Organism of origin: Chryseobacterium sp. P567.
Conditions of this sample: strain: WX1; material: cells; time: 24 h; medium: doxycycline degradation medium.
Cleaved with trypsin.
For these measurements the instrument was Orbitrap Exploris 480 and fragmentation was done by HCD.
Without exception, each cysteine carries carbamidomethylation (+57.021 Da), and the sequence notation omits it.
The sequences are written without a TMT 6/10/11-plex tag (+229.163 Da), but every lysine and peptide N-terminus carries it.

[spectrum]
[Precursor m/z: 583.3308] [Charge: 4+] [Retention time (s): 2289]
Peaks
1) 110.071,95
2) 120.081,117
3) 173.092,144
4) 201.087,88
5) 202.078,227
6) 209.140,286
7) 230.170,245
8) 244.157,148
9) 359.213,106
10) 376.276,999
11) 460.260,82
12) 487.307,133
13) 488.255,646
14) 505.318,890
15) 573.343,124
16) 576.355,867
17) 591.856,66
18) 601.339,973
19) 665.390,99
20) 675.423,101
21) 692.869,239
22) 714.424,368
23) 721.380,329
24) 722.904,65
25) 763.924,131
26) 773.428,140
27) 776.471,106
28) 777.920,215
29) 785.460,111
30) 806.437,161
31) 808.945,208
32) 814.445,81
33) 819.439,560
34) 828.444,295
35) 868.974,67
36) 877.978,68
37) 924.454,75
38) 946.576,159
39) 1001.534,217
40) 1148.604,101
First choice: EELLATDFHGVTVAEKL (fairly high); EELLATDFHVGTVAEKL (very low)
These differ by one swap of neighbours.
Formula: C100[13C]8H174N22[15N]2O32
Calculated monoisotopic mass: 2329.2935 Da
Error: +0.3 ppm
From protein: Elongation factor Ts (tsf, A0A1Z3W582)
Residues: 110-126
Cleavage: one end was not made by the enzyme
Annotated peaks, taking the likeliest candidate:
y9^2 591.856
y10^2 +F 665.390
y11^2 +D 722.904
y12^2 +T 773.428
y13^2 +A 808.945
b1 +E 359.213
b2 +E 488.255
b3 +L 601.339
b4 +L 714.424
b5 +A 785.460
b7 +TD 1001.534
b8 +F 1148.604
b11^2 +HGV 721.380
a2 460.260
a3 573.343
Imm-H 110.071
Imm-F 120.081
intact tag 230.170